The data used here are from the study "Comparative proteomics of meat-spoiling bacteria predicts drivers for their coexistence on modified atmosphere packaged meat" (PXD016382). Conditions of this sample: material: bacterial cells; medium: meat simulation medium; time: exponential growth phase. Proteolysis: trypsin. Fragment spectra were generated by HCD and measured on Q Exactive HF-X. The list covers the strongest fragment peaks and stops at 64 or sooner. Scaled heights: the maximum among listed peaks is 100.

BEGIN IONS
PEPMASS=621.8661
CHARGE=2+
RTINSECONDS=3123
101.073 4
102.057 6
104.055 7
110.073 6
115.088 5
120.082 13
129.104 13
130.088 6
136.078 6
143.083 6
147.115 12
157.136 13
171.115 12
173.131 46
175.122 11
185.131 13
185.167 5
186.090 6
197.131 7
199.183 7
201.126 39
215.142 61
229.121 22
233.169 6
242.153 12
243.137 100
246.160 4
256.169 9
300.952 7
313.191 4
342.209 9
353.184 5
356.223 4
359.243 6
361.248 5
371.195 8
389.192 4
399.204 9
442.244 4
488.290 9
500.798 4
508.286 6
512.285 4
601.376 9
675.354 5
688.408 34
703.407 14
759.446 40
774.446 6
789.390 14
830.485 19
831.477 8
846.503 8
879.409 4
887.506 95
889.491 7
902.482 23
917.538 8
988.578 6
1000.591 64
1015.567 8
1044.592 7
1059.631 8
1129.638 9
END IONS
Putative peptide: IEIGAASLELAR
Assignment confidence: 99%
Elemental formula: C54H95N15O18
Monoisotopic mass: 1241.6980 Da
Stretches of unproven order: none
Annotated peaks:
102.057  imm E
115.088  internal AA-CO
143.083  internal AA
157.136  internal LA-CO
171.115  internal IG
173.131  internal SL-CO
175.122  y1
185.131  internal LA
201.126  internal SL
215.142  a2
242.153  internal IGA
243.137  b2
246.160  y2
313.191  internal IGAA
356.223  b3
359.243  y3
371.195  internal EIGA
488.290  y4
500.798  y10++
601.376  y5
688.408  y6
759.446  y7
830.485  y8
887.506  y9
1000.591  y10
1129.638  y11
Another precursor seems to contribute: DLILNYLHDK (2+), giving y1 147.115, b2 229.121, b3 342.209, y3 399.204, y5 675.354, y7 902.482, y8 1015.567